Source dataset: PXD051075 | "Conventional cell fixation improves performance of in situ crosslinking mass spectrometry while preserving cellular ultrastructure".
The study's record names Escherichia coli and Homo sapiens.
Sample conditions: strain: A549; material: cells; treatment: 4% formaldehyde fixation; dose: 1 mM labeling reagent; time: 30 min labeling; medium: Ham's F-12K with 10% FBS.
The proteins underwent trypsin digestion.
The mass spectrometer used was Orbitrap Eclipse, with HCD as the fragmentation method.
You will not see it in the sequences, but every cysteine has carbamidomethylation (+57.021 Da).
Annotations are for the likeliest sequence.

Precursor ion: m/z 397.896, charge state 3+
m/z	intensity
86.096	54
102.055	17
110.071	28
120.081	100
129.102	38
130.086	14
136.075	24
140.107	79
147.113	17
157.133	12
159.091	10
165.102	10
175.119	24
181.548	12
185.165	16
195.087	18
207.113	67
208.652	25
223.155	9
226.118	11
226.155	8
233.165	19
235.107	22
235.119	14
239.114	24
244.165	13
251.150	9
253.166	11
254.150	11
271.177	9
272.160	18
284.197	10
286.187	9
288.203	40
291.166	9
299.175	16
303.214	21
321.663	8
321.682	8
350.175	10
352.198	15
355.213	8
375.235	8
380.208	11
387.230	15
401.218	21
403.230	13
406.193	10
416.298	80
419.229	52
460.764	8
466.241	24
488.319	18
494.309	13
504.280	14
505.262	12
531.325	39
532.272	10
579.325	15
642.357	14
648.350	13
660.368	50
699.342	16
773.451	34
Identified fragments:
147.113  y1 +K
303.214  y2 +R
416.298  y3 +L
208.652  y3(2+)
660.368  y5 +N(+0.98)E
773.451  y6 +I
387.230  y6(2+)
460.764  y7(2+) +F
504.280  y8(2+) +S
272.160  b3 +ALS
419.229  b4 +F
129.102  y1-H2O
130.086  y1-NH3
286.187  y2-NH3
642.357  y5-H2O
321.682  y5-H2O(2+)
254.150  b3-H2O
401.218  b4-H2O
157.133  a2
244.165  a3
207.113  internal SF-CO
235.107  internal SF
86.096  Imm-L/I
102.055  Imm-E
120.081  Imm-F
Likeliest peptide: ALSFIN(+0.98)ELRK
ID confidence: tentative, 55%
Could also be: ALSIFN(+0.98)ELRK (speculative, 20%)
Two adjacent residues could be the other way round.
Precursor neutral mass: 1190.666 Da